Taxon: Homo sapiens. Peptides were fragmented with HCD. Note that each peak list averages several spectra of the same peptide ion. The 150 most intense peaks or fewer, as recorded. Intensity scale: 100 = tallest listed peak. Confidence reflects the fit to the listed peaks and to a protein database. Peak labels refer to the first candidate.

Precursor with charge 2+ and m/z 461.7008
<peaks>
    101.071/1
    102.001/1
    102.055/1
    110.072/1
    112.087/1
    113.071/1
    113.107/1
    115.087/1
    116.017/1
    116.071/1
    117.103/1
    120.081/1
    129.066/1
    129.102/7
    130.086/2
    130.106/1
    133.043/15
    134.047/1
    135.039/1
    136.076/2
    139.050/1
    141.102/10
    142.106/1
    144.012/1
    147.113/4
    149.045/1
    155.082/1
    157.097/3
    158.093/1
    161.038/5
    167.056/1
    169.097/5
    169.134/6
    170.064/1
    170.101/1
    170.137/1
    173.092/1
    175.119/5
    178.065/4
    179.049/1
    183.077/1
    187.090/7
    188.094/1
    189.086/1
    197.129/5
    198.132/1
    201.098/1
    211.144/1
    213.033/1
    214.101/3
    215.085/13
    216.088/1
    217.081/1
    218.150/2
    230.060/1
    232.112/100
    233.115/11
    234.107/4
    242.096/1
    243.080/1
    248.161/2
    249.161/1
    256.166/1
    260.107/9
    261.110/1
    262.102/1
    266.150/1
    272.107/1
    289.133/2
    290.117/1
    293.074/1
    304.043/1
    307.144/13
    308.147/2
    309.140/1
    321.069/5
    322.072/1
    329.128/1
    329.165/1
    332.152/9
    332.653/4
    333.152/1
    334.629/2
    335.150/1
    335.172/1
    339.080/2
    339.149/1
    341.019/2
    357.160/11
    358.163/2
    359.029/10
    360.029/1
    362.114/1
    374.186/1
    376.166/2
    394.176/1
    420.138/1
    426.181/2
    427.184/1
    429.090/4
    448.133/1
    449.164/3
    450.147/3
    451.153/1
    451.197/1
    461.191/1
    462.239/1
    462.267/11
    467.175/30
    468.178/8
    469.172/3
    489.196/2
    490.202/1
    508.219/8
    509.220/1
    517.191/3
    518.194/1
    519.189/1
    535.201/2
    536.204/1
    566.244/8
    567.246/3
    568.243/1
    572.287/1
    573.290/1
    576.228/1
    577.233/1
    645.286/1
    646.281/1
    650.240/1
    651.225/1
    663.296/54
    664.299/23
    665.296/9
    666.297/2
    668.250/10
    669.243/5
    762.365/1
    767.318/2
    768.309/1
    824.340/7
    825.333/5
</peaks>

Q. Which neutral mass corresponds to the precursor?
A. First m/z − 1.00728, then × 2: 921.387 Da.

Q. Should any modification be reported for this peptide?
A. Yes, record carbamidomethylation on C1, carbamidomethylation on C5 and carbamidomethylation on C6.

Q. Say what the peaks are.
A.
147.113 y1 +K
307.144 y2 +C[+57.0215]
467.175 y3 +C[+57.0215]
566.244 y4 +V
663.296 y5 +P
332.152 y5²⁺
762.365 y6 +V
260.107 b2 +C[+57.0215]V
357.160 b3 +P
129.102 y1-H2O
130.086 y1-NH3
289.133 y2-H2O
290.117 y2-NH3
449.164 y3-H2O
450.147 y3-NH3
242.096 b2-H2O
339.149 b3-H2O
133.043 a1
232.112 a2
329.165 a3
169.134 internal-VP-CO
197.129 internal-VP
293.074 internal-C[+57.0215]C[+57.0215]-CO
321.069 internal-C[+57.0215]C[+57.0215]
420.138 internal-VC[+57.0215]C[+57.0215]
517.191 internal-PVC[+57.0215]C[+57.0215]
130.106 y1-H2O isotope
134.047 a1 isotope
170.137 internal-VP-CO isotope
198.132 internal-VP isotope
233.115 a2 isotope
261.110 b2 isotope
308.147 y2 isotope
322.072 internal-C[+57.0215]C[+57.0215] isotope
332.653 y5²⁺ isotope
333.152 y5²⁺ 2nd isotope
358.163 b3 isotope
451.153 y3-NH3 isotope
468.178 y3 isotope
469.172 y3 2nd isotope
518.194 internal-PVC[+57.0215]C[+57.0215] isotope
519.189 internal-PVC[+57.0215]C[+57.0215] 2nd isotope
567.246 y4 isotope
568.243 y4 2nd isotope
664.299 y5 isotope
665.296 y5 2nd isotope
666.297 y5 3rd isotope

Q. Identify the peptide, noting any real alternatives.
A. C[+57.0215]VPVC[+57.0215]C[+57.0215]K (99%)

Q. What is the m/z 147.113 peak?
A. m/z 147.113, ion y1, the last residue (K), charge 1+.

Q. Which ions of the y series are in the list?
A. y1, y2, y3, y4, y5 and y6.

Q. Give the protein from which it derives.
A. Keratin-associated protein 10-8 (KRTAP10-8, P60410), residues 119 to 125 (shared; other genes: 10).

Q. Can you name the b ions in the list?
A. b2 and b3.